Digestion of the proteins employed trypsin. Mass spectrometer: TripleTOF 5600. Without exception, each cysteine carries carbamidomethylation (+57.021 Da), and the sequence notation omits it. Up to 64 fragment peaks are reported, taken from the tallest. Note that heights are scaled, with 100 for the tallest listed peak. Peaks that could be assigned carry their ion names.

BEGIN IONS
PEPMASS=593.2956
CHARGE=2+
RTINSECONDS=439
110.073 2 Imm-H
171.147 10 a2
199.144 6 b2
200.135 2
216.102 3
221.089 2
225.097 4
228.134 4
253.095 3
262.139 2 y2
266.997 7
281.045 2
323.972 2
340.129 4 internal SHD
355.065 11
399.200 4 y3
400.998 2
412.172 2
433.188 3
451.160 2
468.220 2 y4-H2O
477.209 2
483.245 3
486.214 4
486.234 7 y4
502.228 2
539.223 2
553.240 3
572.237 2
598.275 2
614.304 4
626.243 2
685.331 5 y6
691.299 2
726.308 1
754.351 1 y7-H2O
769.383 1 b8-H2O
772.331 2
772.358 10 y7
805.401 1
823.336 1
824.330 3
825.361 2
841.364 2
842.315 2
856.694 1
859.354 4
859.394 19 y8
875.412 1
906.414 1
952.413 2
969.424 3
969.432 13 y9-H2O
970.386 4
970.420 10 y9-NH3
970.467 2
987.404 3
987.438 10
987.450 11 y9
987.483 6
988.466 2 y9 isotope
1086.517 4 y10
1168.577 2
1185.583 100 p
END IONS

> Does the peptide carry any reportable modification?
Negative.

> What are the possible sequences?
1. VVQSSAQSHDK 99%

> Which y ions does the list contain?
y2, y3, y4, y6, y7, y8, y9 and y10.

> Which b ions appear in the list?
b2.

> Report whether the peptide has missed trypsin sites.
Missed sites: 0.